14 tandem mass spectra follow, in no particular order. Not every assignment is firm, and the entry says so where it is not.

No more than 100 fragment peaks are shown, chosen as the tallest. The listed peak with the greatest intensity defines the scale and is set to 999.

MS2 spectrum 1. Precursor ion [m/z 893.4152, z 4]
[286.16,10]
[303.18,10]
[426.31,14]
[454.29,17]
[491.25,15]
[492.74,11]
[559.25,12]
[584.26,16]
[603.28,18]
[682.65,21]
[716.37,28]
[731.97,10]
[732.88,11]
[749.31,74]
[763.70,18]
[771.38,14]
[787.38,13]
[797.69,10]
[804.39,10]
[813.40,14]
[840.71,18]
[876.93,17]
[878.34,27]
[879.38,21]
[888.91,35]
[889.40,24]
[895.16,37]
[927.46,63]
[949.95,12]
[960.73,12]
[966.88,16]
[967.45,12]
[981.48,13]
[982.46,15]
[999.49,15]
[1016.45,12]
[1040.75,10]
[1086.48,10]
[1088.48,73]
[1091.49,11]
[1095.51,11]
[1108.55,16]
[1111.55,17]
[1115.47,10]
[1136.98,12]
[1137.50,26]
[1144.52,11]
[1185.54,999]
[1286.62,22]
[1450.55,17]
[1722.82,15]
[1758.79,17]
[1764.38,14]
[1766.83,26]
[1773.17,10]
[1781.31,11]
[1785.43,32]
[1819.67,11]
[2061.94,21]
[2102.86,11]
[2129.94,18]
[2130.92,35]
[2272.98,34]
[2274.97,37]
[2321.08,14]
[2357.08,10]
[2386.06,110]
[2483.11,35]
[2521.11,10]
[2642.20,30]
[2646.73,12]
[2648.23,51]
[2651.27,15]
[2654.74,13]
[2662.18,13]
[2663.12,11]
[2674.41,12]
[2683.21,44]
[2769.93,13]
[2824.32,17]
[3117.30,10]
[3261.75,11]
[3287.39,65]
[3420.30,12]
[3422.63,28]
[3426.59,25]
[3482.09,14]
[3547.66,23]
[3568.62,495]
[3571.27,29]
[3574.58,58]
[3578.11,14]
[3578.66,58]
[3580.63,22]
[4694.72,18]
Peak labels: 749.31 is y7, 878.34 is y8 +E, 1088.48 is y10 +PL, 1185.54 is y11 +P, 2129.94 is y20, 3117.30 is y29, 3287.39 is y31 +GI, 813.40 is b8, 2272.98 is b22, 2386.06 is b23 +I, 2483.11 is b24 +P, 559.25 is y5-H2O
Candidates:
1. LGLGIDEDEVAAEEPNAAVPDEIPPLEGDEDASR, carrying a potassium ion in place of a proton (+37.956 Da) at an undetermined site | toss-up, 40%
2. another sequence or form | toss-up, 60%

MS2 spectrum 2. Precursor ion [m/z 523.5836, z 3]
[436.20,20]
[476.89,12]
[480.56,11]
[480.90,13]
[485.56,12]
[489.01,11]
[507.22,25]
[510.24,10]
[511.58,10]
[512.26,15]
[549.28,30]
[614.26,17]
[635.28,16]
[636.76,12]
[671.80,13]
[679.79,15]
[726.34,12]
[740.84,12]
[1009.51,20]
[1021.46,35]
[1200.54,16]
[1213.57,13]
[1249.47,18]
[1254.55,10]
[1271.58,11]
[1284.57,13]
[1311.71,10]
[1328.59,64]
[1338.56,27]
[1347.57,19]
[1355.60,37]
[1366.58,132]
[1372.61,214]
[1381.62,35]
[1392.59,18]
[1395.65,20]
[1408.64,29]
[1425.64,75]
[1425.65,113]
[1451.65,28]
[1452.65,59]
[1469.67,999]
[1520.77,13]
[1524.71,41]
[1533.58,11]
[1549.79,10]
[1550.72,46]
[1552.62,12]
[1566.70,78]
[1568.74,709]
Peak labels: none
Candidates: unidentified

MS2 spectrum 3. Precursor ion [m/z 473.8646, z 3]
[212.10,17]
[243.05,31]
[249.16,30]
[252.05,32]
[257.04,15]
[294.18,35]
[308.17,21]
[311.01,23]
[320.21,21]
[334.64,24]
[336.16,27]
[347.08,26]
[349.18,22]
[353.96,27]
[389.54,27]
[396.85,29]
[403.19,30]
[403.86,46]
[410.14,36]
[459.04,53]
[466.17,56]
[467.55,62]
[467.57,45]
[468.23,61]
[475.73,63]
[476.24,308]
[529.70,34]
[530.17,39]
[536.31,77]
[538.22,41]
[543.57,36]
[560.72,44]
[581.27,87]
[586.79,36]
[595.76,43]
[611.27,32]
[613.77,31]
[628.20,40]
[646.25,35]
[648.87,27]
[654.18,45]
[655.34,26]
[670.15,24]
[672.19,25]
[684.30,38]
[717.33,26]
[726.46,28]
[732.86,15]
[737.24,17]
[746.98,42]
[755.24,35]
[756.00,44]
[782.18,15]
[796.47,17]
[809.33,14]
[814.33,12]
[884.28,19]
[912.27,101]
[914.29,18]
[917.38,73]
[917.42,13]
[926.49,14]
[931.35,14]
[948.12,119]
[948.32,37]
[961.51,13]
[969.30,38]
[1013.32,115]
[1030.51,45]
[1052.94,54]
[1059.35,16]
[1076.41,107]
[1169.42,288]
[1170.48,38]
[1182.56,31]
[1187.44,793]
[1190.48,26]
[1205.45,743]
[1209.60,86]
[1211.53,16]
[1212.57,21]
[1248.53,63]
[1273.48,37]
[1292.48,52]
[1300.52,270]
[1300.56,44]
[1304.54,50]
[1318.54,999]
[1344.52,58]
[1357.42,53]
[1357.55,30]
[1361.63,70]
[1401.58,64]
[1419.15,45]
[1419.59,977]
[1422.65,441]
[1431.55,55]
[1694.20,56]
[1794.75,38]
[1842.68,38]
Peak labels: 294.18 is y2 +FK, 536.31 is y4 +EL, 1076.41 is y8, 1205.45 is y9 +E, 1318.54 is y10 +L, 755.24 is b6, 884.28 is b7 +E, 1013.32 is b8 +E, 1273.48 is b10 +LF, 529.70 is y8-H2O^2, 1187.44 is y9-H2O, 1300.52 is y10-H2O, 1419.59 is precursor
Candidates:
1. TLEEDEEELFK with a calcium ion in place of two protons (+37.947 Da); the site is not settled | very likely, 90%

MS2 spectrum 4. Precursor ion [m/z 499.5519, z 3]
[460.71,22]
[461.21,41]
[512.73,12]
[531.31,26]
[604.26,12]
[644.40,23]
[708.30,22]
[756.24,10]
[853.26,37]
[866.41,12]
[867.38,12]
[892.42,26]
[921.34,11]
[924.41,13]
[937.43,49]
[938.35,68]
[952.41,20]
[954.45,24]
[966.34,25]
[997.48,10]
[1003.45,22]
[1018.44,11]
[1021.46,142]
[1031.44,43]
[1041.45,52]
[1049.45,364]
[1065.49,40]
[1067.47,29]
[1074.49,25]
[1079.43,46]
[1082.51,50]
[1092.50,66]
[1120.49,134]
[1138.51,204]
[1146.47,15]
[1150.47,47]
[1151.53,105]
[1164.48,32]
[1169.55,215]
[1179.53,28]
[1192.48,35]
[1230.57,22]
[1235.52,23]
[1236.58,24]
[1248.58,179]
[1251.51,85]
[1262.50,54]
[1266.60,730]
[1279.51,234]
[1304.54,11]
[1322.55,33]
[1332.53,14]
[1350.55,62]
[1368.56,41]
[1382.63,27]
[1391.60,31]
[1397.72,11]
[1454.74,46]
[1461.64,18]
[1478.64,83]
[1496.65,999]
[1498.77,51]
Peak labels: none
Candidates: no confident match

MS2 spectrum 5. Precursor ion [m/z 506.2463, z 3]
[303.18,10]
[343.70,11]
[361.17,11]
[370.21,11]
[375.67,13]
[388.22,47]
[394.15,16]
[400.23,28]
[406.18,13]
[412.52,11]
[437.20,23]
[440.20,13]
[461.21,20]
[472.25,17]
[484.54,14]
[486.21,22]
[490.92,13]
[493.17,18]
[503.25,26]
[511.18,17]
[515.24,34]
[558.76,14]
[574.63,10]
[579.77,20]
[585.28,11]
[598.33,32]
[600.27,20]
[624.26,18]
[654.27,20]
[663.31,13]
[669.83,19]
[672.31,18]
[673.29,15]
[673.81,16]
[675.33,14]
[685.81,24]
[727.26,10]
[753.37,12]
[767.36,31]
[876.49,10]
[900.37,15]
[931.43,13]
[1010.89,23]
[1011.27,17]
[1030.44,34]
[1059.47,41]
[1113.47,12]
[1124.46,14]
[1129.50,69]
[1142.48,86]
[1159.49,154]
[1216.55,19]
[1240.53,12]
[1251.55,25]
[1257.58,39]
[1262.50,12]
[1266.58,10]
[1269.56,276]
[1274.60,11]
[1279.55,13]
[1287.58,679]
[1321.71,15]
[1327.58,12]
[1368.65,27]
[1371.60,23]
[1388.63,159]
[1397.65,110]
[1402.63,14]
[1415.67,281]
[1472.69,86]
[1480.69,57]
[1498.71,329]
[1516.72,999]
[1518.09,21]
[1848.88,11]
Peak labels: 388.22 is y4, 654.27 is y6 +LD[Cation:Ca], 767.36 is y7 +L, 1059.47 is y9 +YE, 579.77 is y10^2 +V, 1287.58 is y11 +E, 1415.67 is y12 +K, 1129.50 is b9, 1216.55 is b10 +S, 685.81 is b12^2 +PG, 370.21 is y4-H2O, 375.67 is y7-NH3^2, 1269.56 is y11-H2O, 1397.65 is y12-H2O, 600.27 is b10-NH3^2, 1516.72 is precursor
Candidates:
1. TKEVYELLDSPGK with a calcium ion in place of two protons (+37.947 Da) (unlocalised) | very likely, 90%

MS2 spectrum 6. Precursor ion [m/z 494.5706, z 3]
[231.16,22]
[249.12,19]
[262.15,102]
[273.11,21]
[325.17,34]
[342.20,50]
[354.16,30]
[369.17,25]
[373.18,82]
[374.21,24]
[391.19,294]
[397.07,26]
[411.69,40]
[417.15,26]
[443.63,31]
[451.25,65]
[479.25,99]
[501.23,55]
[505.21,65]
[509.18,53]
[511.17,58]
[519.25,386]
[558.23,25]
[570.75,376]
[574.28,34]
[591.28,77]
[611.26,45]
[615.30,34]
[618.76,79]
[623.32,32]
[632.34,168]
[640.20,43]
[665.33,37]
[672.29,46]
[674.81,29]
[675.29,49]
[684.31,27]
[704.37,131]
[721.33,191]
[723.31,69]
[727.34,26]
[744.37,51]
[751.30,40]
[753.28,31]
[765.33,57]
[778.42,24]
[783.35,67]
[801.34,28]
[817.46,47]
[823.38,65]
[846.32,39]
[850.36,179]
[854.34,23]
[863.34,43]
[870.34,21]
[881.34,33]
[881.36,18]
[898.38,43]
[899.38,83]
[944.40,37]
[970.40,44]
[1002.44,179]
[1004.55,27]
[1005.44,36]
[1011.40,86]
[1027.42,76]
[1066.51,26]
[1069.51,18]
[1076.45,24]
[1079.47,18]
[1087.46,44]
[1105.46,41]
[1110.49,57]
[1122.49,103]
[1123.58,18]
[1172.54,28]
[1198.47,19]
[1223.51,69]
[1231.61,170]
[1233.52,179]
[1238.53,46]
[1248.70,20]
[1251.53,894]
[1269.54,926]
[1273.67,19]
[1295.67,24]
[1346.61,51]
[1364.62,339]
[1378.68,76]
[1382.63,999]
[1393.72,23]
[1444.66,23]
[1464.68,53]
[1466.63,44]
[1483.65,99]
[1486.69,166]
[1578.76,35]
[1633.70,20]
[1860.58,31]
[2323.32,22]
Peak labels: 262.15 is y2 +SR, 391.19 is y3 +E, 519.25 is y4 +Q, 632.34 is y5 +L, 783.35 is y6 +E[Cation:Na], 898.38 is y7 +D, 1027.42 is y8 +E, 570.75 is y9^2 +L, 1269.54 is y10 +E, 1382.63 is y11 +L, 342.20 is b3 +VLE, 850.36 is b7, 373.18 is y3-H2O, 501.23 is y4-H2O, 615.30 is y5-NH3, 765.33 is y6-H2O, 881.36 is y7-NH3, 505.21 is y8-H2O^2, 1122.49 is y9-H2O, 1251.53 is y10-H2O, 1364.62 is y11-H2O, 509.18 is LEDE[Cation:Na] internal
Candidates:
1. VLELEDELQESR with a sodium ion in place of a proton (+21.982 Da); the site is not settled | very likely, 90%

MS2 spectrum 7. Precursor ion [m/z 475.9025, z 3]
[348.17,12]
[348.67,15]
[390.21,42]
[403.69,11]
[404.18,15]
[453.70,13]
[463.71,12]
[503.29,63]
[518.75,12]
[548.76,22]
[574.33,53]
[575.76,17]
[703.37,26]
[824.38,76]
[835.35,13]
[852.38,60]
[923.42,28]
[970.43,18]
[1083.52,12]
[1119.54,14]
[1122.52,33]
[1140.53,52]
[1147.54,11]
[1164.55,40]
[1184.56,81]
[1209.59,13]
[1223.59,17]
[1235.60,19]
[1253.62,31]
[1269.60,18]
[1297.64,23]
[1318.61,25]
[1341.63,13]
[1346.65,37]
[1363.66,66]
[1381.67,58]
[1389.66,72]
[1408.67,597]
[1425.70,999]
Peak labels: 390.21 is y3 +QSR, 503.29 is y4 +L, 574.33 is y5 +A, 970.43 is y8 +TQE[Cation:Ca], 1083.52 is y9 +L, 1184.56 is y10 +T, 1297.64 is y11 +L, 852.38 is b7, 923.42 is b8 +A, 1164.55 is b10 +LQ, 835.35 is b7-NH3, 1147.54 is b10-NH3, 824.38 is a7, 1425.70 is precursor
Candidates:
1. QLTLTQEALQSR with a calcium ion in place of two protons (+37.947 Da) (unlocalised) | very likely, 90%

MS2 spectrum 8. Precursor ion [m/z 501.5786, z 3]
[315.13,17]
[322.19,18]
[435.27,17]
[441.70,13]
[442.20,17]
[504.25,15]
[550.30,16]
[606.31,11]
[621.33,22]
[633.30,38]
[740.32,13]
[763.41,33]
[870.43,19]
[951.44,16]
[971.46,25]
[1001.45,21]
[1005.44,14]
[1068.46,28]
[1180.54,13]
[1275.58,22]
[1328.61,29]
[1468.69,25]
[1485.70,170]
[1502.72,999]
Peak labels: none
Candidates: no reliable match

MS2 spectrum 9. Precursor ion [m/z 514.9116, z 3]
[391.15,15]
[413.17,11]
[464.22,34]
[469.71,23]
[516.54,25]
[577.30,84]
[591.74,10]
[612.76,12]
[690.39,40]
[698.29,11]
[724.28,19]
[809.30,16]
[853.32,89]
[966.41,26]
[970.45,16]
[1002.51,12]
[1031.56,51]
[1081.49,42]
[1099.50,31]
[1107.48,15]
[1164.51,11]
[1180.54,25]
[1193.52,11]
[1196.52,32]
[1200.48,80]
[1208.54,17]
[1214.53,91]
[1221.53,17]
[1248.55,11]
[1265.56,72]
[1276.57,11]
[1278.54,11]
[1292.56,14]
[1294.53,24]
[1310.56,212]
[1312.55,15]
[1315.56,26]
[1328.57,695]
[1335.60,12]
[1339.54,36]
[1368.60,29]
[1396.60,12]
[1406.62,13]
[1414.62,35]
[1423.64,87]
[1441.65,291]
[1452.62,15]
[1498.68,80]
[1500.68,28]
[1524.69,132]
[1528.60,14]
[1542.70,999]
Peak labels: 464.22 is y4, 577.30 is y5 +I, 690.39 is y6 +I, 970.45 is y8 +LE[Cation:K], 1099.50 is y9 +E, 1214.53 is y10 +D, 1328.57 is y11 +N, 1441.65 is y12 +L, 853.32 is b7, 966.41 is b8 +I, 1208.54 is b10 +IE, 1265.56 is b11 +G, 1396.60 is b12 +M, 1081.49 is y9-H2O, 1196.52 is y10-H2O, 1310.56 is y11-H2O, 1423.64 is y12-H2O, 1248.55 is b11-NH3, 1180.54 is a10, 1368.60 is a12, 1542.70 is precursor
Candidates:
1. TLNDELEIIEGMK, carrying a potassium ion in place of a proton (+37.956 Da) at an undetermined site | very likely, 90%

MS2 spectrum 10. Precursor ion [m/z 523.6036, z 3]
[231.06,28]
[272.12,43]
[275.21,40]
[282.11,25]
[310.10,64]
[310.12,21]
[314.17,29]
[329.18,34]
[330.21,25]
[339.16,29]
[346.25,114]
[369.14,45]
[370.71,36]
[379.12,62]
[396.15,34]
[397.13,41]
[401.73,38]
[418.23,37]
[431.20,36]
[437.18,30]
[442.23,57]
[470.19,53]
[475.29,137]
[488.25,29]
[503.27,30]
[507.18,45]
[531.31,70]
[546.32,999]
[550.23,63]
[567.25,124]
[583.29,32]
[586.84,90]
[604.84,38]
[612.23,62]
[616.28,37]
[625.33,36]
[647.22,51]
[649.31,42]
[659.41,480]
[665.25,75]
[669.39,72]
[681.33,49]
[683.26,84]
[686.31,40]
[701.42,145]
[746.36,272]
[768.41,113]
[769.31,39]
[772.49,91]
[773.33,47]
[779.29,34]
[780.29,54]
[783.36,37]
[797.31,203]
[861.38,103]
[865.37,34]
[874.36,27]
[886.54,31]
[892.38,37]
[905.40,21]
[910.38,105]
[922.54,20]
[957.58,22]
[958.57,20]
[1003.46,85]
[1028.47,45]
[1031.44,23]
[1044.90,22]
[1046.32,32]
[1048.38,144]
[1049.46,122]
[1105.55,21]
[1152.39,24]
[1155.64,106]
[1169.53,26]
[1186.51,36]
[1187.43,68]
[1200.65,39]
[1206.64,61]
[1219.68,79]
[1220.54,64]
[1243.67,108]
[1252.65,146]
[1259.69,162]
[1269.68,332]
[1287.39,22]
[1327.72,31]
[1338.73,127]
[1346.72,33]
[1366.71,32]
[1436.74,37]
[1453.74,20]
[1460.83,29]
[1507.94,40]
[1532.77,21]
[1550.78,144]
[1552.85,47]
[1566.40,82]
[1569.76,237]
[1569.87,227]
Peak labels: 275.21 is y2 +KK, 346.25 is y3 +A, 475.29 is y4 +E, 546.32 is y5 +A, 659.41 is y6 +L, 330.21 is y6^2, 772.49 is y7 +L, 886.54 is y8 +N, 957.58 is y9 +A, 586.84 is y11^2 +QS, 1259.69 is y12 +S, 1453.74 is y14 +D[Dehydrated]P, 310.10 is b3 +DD[Dehydrated]P, 397.13 is b4 +S, 612.23 is b6 +QS, 683.26 is b7 +A, 797.31 is b8 +N, 910.38 is b9 +L, 1155.64 is y11-NH3, 1338.73 is y13-H2O, 1436.74 is y14-NH3, 379.12 is b4-H2O, 507.18 is b5-H2O, 665.25 is b7-H2O, 779.29 is b8-H2O, 780.29 is b8-NH3, 892.38 is b9-H2O, 282.11 is a3, 369.14 is a4, 769.31 is a8, 314.17 is LAE internal, 329.18 is EAK internal
Candidates:
1. DD[Dehydrated]PSQSANLLAEAKK | long shot, 30%
2. D[Dehydrated]DPSQSANLLAEAKK | long shot, 30%
3. DDPS[Dehydrated]QSANLLAEAKK | long shot, 25%
4. another sequence or form | long shot, 15%

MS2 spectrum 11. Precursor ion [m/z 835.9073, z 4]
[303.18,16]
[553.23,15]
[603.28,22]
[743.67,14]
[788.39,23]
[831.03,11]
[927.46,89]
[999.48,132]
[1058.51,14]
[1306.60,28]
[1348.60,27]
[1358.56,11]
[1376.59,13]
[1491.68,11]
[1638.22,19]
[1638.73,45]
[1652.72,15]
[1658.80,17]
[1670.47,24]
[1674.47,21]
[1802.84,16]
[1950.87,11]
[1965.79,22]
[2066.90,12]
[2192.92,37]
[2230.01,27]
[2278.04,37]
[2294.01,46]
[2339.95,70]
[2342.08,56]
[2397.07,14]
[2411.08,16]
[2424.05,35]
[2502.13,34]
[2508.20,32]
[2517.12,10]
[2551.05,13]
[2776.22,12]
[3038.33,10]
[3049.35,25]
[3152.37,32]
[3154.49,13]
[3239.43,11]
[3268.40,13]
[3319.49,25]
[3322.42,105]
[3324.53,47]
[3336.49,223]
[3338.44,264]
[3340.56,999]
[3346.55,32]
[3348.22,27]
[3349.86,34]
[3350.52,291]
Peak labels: 303.18 is y2 +QR, 788.39 is y6, 999.48 is y8 +PN, 3154.49 is y25, 743.67 is b18^3, 2342.08 is b19 +L, 3340.56 is precursor
Candidates:
1. ADNKFNKEQQNAFYEILHLPNLNEEQR + a potassium ion in place of a proton (+37.956 Da) (site open) | toss-up, 40%
2. another sequence or form | toss-up, 60%

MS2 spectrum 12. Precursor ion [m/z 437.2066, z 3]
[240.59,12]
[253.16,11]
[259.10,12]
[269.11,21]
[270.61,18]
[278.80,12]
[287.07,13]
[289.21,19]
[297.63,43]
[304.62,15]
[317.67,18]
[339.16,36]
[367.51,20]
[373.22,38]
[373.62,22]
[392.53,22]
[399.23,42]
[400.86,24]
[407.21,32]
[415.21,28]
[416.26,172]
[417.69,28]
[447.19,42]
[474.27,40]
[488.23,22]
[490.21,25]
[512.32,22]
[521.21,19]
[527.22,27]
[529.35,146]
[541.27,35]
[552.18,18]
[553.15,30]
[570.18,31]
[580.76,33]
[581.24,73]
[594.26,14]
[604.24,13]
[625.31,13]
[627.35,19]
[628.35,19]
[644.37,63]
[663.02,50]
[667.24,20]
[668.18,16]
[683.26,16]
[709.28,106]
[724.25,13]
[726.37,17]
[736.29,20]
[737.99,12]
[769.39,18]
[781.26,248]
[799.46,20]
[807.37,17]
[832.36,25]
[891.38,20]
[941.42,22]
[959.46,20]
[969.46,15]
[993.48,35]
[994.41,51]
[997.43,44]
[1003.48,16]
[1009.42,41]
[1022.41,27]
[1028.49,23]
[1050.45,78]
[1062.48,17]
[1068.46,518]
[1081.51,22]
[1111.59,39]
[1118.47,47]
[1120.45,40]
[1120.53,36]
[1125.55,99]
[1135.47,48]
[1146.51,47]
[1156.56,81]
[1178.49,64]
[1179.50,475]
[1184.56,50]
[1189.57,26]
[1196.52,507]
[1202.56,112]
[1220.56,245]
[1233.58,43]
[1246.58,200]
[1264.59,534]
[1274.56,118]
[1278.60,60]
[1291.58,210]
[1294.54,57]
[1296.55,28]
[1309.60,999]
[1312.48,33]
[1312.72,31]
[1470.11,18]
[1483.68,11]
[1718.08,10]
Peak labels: 416.26 is y3 +QIR, 529.35 is y4 +L, 644.37 is y5 +D, 997.43 is y8 +E[Cation:Ca]AD, 1068.46 is y9 +A, 1196.52 is y10 +Q, 781.26 is b7, 1022.41 is b9 +LQ, 1135.47 is b10 +I, 399.23 is y3-NH3, 512.32 is y4-NH3, 627.35 is y5-NH3, 407.21 is y7-NH3^2, 490.21 is y8-H2O^2, 1050.45 is y9-H2O, 1178.49 is y10-H2O, 1179.50 is y10-NH3, 1118.47 is b10-NH3, 994.41 is a9, 1309.60 is precursor
Candidates:
1. LQAEADDLQIR plus a calcium ion in place of two protons (+37.947 Da), site not determined | very likely, 90%

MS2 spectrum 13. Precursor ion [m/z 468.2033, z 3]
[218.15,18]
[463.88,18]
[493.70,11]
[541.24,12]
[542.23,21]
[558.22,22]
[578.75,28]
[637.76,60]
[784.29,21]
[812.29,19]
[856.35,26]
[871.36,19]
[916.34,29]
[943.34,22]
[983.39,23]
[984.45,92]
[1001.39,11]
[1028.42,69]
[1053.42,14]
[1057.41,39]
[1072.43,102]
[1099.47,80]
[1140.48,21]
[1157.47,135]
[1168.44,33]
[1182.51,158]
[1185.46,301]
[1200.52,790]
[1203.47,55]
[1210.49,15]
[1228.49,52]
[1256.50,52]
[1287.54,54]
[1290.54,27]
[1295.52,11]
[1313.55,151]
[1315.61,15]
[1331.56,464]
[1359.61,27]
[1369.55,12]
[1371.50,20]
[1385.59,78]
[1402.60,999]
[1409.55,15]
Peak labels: none
Candidates: no peptide assigned

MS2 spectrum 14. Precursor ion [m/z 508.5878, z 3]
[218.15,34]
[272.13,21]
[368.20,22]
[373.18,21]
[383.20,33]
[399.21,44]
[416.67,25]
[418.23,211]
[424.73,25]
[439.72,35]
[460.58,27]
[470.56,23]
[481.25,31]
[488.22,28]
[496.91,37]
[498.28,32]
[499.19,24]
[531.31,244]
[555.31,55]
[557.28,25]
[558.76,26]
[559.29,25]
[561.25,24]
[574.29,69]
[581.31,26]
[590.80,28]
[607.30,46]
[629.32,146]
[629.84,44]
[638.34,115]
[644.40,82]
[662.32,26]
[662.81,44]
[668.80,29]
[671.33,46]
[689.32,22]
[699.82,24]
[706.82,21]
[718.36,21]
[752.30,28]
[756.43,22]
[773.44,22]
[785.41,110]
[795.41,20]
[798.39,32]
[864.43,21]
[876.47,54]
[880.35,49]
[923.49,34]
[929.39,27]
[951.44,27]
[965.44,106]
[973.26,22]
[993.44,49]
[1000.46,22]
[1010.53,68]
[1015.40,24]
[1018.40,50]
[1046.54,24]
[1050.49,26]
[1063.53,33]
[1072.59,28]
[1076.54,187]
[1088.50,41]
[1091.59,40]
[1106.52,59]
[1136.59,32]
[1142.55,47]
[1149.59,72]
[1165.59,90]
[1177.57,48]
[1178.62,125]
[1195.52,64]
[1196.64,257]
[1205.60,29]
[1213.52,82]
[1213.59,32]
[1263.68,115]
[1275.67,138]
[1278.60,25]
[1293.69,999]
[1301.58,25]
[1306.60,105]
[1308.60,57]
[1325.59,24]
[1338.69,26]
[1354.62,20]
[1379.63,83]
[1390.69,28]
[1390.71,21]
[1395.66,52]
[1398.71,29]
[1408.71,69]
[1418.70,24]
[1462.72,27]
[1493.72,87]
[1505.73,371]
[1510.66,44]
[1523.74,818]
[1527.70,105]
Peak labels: 218.15 is y2 +AK, 418.23 is y4 +AE, 531.31 is y5 +L, 644.40 is y6 +I, 795.41 is y7 +E[Cation:Na], 923.49 is y8 +K, 1010.53 is y9 +S, 555.31 is y10^2 +V, 1196.64 is y11 +S, 1293.69 is y12 +P, 1408.71 is y13 +D, 880.35 is b8, 993.44 is b9 +I, 1106.52 is b10 +L, 1177.57 is b11 +A, 1306.60 is b12 +E, 689.32 is b13^2 +A, 1091.59 is y10-H2O, 1178.62 is y11-H2O, 1275.67 is y12-H2O, 638.34 is y12-H2O^2, 1390.71 is y13-H2O, 488.22 is b9-H2O^2, 1088.50 is b10-H2O, 965.44 is a9, 1278.60 is a12, 1523.74 is precursor
Candidates:
1. DDPSVSKEILAEAK + a sodium ion in place of a proton (+21.982 Da) (site open) | very likely, 90%

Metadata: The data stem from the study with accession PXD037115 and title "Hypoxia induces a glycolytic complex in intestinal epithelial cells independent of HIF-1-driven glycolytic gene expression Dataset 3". The biological source of the sample is Homo sapiens. The study asks how hypoxia promotes glycolysis beyond HIF-1-driven transcription of glycolytic enzymes. Rate-limiting glycolytic enzymes were immunoprecipitated from Caco-2 intestinal epithelial cells kept in normoxia or hypoxia (1% O2), and their interactomes were analysed by mass spectrometry. The proteins were cleaved with trypsin. The instrument used was Q Exactive. Peaks come from MaxQuant's processed lists, in which most multiply charged fragments are given as 1+.